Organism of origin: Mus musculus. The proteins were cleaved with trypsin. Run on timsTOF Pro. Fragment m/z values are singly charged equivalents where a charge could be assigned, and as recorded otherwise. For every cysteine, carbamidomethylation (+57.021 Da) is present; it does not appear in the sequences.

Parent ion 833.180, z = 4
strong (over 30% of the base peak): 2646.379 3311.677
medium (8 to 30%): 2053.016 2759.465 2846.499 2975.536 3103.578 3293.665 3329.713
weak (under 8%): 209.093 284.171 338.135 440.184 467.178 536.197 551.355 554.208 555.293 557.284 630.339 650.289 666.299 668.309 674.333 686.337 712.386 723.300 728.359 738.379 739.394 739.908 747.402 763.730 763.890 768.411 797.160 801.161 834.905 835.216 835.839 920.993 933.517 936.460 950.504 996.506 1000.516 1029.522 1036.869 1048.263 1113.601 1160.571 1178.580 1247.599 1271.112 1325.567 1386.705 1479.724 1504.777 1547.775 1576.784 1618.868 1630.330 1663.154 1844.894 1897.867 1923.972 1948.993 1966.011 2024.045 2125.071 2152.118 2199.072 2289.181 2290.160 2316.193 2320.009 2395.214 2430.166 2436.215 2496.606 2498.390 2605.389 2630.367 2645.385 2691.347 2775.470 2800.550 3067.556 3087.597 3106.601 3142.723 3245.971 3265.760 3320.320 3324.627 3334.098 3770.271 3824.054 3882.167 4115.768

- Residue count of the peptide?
  A total of 28 residues.

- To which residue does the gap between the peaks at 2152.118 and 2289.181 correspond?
  Between the peaks lies a gap of 137.063, matching histidine (H), for which the residue mass is 137.059.

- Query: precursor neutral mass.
  3328.691 Da, from (m/z − 1.00728) × 4.

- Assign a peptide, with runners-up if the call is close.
  * QPEESLPLFHSVQTPLHEFITTIQSWHK [99%]

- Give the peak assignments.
  284.171 y2
557.284 y4
1000.516 y8
1113.601 y9
763.890 y12(2+)
1966.011 y16
2152.118 y18
2289.181 y19
763.730 y19(3+)
2646.379 y22
2759.465 y23
2846.499 y24
2975.536 y25
801.161 y27(4+)
1178.580 b10
2645.385 b23
668.309 y5-17
1948.993 y16-17
209.093 b2-17
338.135 b3-17
467.178 b4-17
554.208 b5-17
1160.571 b10-18
1247.599 b11-18
674.333 b12-17(2+)
1923.972 b17-17
2053.016 b18-17
2199.072 b19-18